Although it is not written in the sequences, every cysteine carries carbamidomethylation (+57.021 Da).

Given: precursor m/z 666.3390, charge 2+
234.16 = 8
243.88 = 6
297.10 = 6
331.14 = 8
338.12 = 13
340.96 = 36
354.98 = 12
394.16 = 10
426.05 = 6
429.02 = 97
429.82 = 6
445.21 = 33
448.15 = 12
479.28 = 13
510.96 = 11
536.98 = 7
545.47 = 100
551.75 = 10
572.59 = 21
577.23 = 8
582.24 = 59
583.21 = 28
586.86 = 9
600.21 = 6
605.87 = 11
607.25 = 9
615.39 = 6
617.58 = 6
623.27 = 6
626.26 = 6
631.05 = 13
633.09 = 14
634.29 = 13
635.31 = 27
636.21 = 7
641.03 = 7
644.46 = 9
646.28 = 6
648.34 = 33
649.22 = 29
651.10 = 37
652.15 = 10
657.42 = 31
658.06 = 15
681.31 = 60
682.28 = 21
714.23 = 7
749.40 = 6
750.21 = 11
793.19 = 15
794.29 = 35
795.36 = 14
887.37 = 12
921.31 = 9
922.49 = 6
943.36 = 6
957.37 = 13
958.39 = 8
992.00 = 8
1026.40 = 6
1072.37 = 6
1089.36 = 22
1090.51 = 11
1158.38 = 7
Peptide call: TSGEYLVHNGVR
How sure: firm
Close rivals: none
Modified residues: none | Chemical formula: C57H90N18O19 | Monoisotopic mass: 1330.6630 Da | Matched intensity: 42% | Observed mass: 1330.663 Da
Identified fragments:
681.31 y6
582.24 y5
651.10 b6
340.96 y6²⁺
794.29 y7
445.21 y4
657.42 precursor-H2O²⁺
583.21 y5+i
682.28 y6+i
658.06 precursor-NH3²⁺
795.36 y7+i
633.09 b6-H2O
479.28 y8²⁺
957.37 y8
887.37 b8
750.21 b7
652.15 b6+i
958.39 y8+i
331.14 y3
623.27 a6

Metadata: Protease: trypsin. Ions fragmented via CID. Fragment m/z values are accurate only to about 0.5.